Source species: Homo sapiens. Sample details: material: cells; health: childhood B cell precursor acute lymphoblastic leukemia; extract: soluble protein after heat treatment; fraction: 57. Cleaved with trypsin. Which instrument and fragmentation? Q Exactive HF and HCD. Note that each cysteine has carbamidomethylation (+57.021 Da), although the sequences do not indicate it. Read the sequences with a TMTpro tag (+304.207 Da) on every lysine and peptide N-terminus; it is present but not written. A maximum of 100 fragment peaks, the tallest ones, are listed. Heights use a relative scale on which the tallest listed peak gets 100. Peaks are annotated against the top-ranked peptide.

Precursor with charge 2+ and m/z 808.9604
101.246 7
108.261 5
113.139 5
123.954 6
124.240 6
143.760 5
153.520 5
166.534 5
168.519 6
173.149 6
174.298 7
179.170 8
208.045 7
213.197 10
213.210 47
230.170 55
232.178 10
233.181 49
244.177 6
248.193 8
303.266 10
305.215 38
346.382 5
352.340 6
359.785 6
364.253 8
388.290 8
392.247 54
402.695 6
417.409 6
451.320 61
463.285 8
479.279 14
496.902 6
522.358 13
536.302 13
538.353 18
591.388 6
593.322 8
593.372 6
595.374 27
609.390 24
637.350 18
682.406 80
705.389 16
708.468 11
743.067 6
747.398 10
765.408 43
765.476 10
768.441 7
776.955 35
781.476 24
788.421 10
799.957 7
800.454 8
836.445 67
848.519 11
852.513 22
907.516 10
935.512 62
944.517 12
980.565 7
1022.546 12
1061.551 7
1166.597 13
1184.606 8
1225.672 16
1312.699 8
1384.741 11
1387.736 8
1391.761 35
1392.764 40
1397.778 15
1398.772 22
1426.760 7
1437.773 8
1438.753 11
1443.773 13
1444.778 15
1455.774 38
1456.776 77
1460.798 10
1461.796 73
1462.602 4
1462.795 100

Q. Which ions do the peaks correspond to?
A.
y1 +K: 451.320
y2 +S: 538.353
y3 +G: 595.374
y4 +S: 682.406
y5 +V: 781.476
y6 +A: 852.513
y7 +Q: 980.565
y10 +SGT: 1225.672
b1 +S: 392.247
b2 +S: 479.279
b3 +G: 536.302
b4 +T: 637.350
b5 +Q: 765.408
b6 +A: 836.445
b7 +V: 935.512
b8 +S: 1022.546
b10 +GS: 1166.597
b5-H2O: 747.398
b9-H2O: 1061.551
a1: 364.253
a7: 907.516
precursor-H2O++: 799.957
precursor-NH3++: 800.454
intact tag: 305.215

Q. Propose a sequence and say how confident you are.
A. SSGTQAVSGSK (0.99)